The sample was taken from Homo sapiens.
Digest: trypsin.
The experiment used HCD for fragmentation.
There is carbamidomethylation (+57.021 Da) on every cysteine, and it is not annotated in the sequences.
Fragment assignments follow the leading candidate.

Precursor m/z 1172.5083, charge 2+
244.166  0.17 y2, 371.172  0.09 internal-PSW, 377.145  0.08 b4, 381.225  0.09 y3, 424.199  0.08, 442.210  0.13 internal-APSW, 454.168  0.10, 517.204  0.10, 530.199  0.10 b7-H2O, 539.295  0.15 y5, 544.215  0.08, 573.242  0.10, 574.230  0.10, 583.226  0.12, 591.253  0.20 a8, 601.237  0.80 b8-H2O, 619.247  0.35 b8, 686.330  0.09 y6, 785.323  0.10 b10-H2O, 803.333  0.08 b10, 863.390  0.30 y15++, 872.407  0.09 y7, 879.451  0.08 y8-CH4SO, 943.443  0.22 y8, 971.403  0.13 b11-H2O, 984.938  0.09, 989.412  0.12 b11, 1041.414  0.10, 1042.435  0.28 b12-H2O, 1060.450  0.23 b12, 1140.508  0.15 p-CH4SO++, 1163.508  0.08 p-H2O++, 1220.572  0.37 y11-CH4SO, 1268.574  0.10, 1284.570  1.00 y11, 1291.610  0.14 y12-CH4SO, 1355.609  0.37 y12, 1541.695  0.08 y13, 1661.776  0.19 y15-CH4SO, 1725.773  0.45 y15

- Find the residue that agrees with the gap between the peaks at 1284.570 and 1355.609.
  They sit 71.039 apart, and that matches alanine (A) (residue mass 71.037).

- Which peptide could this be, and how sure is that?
  GFGDGGGAPSWAPEDAWM[Oxidation]GTHPK
Confidence: 0.99
Other contenders: none

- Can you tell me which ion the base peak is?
  m/z 1284.570 is due to y11, that is, the last 11 residues (PEDAWMGTHPK), charge 1+.

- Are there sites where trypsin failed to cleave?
  There are none.

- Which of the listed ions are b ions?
  b4, b8, b10, b11 and b12.

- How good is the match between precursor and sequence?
  Calculated m/z: 1172.5080; error: +0.2 ppm.